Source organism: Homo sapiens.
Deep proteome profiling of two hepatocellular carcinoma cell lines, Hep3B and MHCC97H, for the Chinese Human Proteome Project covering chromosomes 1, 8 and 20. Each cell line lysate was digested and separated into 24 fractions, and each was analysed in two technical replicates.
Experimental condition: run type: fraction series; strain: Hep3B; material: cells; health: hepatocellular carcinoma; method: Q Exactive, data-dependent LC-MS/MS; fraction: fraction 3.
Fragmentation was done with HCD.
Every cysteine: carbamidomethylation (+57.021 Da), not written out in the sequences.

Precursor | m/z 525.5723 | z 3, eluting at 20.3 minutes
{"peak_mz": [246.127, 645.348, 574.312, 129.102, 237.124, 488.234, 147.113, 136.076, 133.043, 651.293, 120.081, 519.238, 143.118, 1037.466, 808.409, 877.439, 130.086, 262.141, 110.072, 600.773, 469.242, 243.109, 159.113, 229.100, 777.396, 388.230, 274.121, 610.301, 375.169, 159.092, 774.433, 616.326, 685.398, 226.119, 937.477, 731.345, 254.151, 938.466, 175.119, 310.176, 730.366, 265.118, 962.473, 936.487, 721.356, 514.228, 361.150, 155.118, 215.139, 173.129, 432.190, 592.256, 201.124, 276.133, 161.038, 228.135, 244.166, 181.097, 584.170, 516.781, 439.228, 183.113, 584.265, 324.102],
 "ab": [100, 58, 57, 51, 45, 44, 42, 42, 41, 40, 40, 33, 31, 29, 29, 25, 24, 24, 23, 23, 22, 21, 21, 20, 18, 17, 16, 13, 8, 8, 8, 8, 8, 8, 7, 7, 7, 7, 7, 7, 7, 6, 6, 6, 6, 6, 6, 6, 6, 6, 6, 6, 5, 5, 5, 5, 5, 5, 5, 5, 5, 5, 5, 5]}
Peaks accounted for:
a2 246.127
y1-H2O 129.102
int TY-CO 237.124
y4 488.234
y1 147.113
Imm-Y 136.076
a1 133.043
y10^2 651.293
Imm-F 120.081
y8^2 519.238
y8 1037.466
y7 877.439
y1-NH3 130.086
y2 262.141
y9^2 600.773
int NKPE 469.242
b2 274.121
b3 375.169
y5 616.326
y6 730.366
int TY 265.118
int LT 215.139
y9-NH3^2 592.256
y7^2 439.228
int YC 324.102
Shortlist:
1. CLTYCFNKPEDK	99%
Modified residues: only the fixed ones | Mass error: +2.9 ppm | Explained intensity: 59% | From protein: Ubiquitin-ribosomal protein eS31 fusion protein (RPS27A, P62979) | Taxon: Homo sapiens | Residues the ladder does not order: C1-L2, P9-E10